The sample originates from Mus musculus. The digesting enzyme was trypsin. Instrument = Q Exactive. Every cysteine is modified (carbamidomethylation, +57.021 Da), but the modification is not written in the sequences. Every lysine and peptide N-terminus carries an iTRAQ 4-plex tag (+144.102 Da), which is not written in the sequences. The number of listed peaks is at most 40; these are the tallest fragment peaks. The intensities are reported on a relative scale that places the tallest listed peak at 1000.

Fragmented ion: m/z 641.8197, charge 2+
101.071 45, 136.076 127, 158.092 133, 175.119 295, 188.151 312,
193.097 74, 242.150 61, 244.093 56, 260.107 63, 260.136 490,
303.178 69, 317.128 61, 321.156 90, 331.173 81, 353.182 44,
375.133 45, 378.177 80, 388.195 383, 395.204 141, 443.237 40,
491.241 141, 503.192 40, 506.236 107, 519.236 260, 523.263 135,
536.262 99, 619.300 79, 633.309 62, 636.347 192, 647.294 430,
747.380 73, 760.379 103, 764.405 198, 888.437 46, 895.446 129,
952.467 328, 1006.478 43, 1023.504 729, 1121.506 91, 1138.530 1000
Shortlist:
- DAGMQLQGYR (0.99)
Modified residues: only the fixed ones
Matched intensity: 74%
Bond coverage: 8 of 9
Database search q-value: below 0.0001
Taxon: Mus musculus
Observed mass: 1281.625 Da
Labelled peaks: [(101.071, "Q immonium"), (136.076, "Y immonium"), (158.092, "y1-NH3"), (175.119, "y1"), (242.150, "internal-QL"), (260.107, "internal-MQ"), (260.136, "b1"), (303.178, "a2"), (317.128, "internal-GMQ"), (321.156, "y2-NH3"), (331.173, "b2"), (378.177, "y3-NH3"), (388.195, "b3"), (395.204, "y3"), (491.241, "a4"), (506.236, "y4-NH3"), (519.236, "b4"), (523.263, "y4"), (619.300, "a5"), (633.309, "parent-NH3^2"), (636.347, "y5"), (647.294, "b5"), (747.380, "y6-NH3"), (760.379, "b6"), (764.405, "y6"), (888.437, "b7"), (895.446, "y7"), (952.467, "y8"), (1006.478, "y9-NH3"), (1023.504, "y9")]